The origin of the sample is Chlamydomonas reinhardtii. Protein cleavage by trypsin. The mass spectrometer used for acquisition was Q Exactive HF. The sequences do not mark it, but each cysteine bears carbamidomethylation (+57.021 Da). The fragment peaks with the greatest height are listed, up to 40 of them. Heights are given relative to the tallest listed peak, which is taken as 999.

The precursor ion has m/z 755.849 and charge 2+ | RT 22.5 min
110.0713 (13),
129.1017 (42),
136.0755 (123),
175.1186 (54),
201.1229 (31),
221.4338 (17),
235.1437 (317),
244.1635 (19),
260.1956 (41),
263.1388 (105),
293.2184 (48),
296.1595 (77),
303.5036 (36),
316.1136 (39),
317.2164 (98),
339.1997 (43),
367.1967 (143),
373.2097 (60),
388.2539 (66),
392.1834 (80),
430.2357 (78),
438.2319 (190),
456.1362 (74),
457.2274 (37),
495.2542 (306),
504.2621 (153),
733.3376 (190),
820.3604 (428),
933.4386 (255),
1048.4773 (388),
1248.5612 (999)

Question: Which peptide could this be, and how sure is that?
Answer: YVEADLSGGDLEDK (confidence 99%)

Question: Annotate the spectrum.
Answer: 1248.5612 [y12+] | 820.3604 [y8+] | 1048.4773 [y10+] | 235.1437 [a2+] | 933.4386 [y9+] | 733.3376 [y7+] | 504.2621 [y4+] | 136.0755 [imm. Y] | 263.1388 [b2+] | 392.1834 [b3+] | 129.1017 [y1-H2O+] | 316.1136 [int. EAD] | 201.1229 [int. LS]

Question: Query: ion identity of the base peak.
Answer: Ion y12+ is the peak at m/z 1248.5612: the last 12 residues (EADLSGGDLEDK), charge 1+.

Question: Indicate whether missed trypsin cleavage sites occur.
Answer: Zero missed sites.